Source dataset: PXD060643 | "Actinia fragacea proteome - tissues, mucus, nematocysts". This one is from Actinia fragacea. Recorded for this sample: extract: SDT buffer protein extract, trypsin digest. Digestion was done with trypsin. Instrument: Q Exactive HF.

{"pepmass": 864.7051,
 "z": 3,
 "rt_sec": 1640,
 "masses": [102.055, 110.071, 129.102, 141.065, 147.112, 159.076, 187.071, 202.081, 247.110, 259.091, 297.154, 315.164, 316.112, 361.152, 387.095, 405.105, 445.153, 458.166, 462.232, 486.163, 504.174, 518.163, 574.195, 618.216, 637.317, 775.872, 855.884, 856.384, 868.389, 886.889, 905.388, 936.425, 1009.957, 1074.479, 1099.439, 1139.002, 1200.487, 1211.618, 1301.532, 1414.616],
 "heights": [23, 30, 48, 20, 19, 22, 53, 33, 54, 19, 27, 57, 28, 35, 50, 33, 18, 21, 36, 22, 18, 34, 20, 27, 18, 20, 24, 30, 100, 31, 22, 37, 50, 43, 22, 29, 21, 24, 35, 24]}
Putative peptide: ADEEEFVSDRDDTSKPGHDWEK
P(correct): 90%
Competing matches: none found
Modifications: none
Formula: C109H158N30O44
Theoretical neutral mass: 2591.1048 Da
Error: -4.4 ppm
Intensity explained: 49%
Backbone bonds with an ion: 10 of 21
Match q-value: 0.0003
Protein: Clathrin light chain (LOC116291956, A0A6P8HQW3)
Residues whose order the peaks leave open: A1-D2, S8-R10, D11-K15, P16-D19, W20-E21
Peak annotations: 147.112 [y(1)], 462.232 [y(3)], 868.389 [y(7)], 1414.616 [y(12)], 886.889 [y(15)(2+)], 936.425 [y(16)(2+)], 1009.957 [y(17)(2+)], 1074.479 [y(18)(2+)], 1139.002 [y(19)(2+)], 187.071 [b(2)], 316.112 [b(3)], 445.153 [b(4)], 574.195 [b(5)], 129.102 [y(1)-H2O], 159.076 [a(2)], 259.091 [internal EE], 102.055 [immonium E], 110.071 [immonium H]